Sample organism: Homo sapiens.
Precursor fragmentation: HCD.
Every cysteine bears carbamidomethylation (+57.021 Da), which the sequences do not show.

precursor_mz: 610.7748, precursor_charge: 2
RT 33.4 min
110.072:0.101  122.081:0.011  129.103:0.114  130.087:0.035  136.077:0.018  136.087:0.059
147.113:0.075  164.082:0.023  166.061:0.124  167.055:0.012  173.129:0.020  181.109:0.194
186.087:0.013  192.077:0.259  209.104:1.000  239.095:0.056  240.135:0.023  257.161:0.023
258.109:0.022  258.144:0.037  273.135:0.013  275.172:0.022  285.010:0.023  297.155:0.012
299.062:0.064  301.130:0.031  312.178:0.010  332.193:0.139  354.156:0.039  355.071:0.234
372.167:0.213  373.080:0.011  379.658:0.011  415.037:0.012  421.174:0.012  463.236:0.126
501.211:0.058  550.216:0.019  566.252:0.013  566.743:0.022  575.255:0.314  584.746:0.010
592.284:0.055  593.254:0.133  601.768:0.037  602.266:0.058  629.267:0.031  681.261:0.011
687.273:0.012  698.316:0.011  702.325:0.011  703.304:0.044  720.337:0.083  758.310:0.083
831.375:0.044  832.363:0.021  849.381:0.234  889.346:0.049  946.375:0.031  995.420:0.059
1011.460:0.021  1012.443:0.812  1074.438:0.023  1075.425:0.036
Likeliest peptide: AHYEQQ[+0.9840]MGQK
Confidence in the match: 99%
Lower-ranked matches: none close
Modified residues: deamidation on Q6
Elemental formula: C51H77N15O18S
Calculated monoisotopic mass: 1219.5292 Da
Mass error: +4.8 ppm
Bonds covered: 9 of 9
Order taken from the database: none
Marked peaks:
110.072: imm. H
129.103: y1-H2O
130.087: y1-NH3
136.077: imm. Y
147.113: y1
181.109: a2
186.087: internal-GQ
209.104: b2
257.161: y2-H2O
258.109: internal-EQ
258.144: y2-NH3
273.135: internal-HY-CO
275.172: y2
301.130: internal-HY
332.193: y3
354.156: b3-H2O
372.167: b3
379.658: b6²⁺
421.174: internal-YEQ
463.236: y4
501.211: b4
550.216: internal-YEQQ[+0.9840]
566.252: y9-H2O²⁺
566.743: y9-NH3²⁺
575.255: y9²⁺
592.284: y5
601.768: precursor-H2O²⁺
602.266: precursor-NH3²⁺
629.267: b5
703.304: y6-NH3
720.337: y6
758.310: b6
831.375: y7-H2O
849.381: y7
889.346: b7
946.375: b8
995.420: y8-NH3
1012.443: y8
1074.438: b9